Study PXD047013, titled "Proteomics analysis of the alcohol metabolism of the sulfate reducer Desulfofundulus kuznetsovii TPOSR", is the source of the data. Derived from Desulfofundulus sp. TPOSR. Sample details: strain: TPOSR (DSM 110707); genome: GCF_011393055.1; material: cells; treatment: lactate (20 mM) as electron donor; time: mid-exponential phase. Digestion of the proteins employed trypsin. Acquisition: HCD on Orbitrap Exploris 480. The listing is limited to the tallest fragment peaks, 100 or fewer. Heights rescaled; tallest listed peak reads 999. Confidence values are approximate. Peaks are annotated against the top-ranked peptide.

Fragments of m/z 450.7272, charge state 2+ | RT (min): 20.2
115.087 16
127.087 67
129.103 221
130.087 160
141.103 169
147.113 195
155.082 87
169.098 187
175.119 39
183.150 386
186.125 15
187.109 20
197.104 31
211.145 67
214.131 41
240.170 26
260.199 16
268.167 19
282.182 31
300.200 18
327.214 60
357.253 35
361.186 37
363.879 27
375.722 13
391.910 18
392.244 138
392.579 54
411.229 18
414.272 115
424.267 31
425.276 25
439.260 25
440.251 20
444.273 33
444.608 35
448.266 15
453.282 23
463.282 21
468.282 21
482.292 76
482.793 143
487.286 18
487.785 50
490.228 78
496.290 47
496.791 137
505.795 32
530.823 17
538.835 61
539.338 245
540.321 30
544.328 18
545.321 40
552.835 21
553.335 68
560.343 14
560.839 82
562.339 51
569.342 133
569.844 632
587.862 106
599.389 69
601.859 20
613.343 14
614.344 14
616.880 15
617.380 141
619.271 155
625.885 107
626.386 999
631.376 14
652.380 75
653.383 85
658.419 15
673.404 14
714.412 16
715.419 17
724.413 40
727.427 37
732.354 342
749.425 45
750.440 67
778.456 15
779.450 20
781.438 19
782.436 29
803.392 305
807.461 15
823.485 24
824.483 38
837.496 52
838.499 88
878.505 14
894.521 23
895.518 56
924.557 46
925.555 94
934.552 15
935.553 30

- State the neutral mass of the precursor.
  The value is 899.440 Da, the product of (m/z − 1.00728) and 2.

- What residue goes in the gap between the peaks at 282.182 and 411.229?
  The peaks are 129.047 apart, matching glutamate (E) with residue mass 129.043.

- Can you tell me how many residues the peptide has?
  Its length is 8 residues.

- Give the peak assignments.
  175.119 y1 +R, 361.186 y3 +GE, 490.228 y4 +E, 619.271 y5 +E, 732.354 y6 +L, 803.392 y7 +A, 169.098 b2 +PA, 282.182 b3 +L, 411.229 b4 +E, 141.103 a2

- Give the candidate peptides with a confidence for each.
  {"PALEEGER": "confident"}

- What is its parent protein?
  Uncharacterized conserved protein, DUF169 family (SAMN02745219_02339, A0A1M6IIP1, Desulfofundulus thermosubterraneus), residues 106 to 113.